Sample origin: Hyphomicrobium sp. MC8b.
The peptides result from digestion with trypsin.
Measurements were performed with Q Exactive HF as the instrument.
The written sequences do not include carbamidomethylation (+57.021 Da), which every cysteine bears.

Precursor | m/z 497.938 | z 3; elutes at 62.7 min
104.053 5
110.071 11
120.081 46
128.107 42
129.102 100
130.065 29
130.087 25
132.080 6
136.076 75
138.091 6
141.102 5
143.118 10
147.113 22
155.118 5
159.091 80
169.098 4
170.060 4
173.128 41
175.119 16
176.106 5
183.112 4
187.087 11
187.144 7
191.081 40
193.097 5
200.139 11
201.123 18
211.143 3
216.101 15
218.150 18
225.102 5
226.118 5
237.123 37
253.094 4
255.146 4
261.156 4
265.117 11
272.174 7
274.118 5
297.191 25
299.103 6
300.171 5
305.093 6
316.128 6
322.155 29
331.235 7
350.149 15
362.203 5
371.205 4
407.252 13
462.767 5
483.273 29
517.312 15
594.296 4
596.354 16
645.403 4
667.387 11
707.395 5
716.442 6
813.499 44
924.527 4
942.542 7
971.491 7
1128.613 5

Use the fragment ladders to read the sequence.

The precursor is at m/z 497.938, its charge is 3+, and its neutral mass is 1490.792 Da.

y-ion ladder, read starting at the C-terminus, from H2O plus a proton (19.018):
y1 147.113: +128.095 = K
y2 218.150: +71.037 = A
y3 331.235: +113.085 = L/I
y4 517.312: +186.077 = W
y5 645.403: +128.091 = K
y6 716.442: +71.039 = A
y7 813.499: +97.057 = P
y8 942.542: +129.043 = E
y9 1128.613: +186.071 = W
From the last y ion to the whole peptide (MH+): 363.19 = a gap (residues unknown)

What the steps support is <363.19>WEPAKWLAK; they leave the rest open. L is written for L/I.

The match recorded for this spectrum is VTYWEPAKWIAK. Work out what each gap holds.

The gap of 363.19 is VTY, calculated 363.179.
Total: 1490.792 Da calculated, 1490.792 Da from the precursor.

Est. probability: 99%
Matched peaks: 147.113 is y1 +K | 218.150 is y2 +A | 331.235 is y3 +I | 517.312 is y4 +W | 645.403 is y5 +K | 716.442 is y6 +A | 813.499 is y7 +P | 407.252 is y7++ | 942.542 is y8 +E | 1128.613 is y9 +W | 201.123 is b2 +VT | 129.102 is y1-H2O | 130.087 is y1-NH3 | 200.139 is y2-H2O | 924.527 is y8-H2O | 462.767 is y8-H2O++ | 183.112 is b2-H2O | 173.128 is a2 | 297.191 is int. PAK | 371.205 is int. WIA | 483.273 is int. PAKW | 596.354 is int. PAKWI | 667.387 is int. PAKWIA | 136.076 is immonium Y | 159.091 is immonium W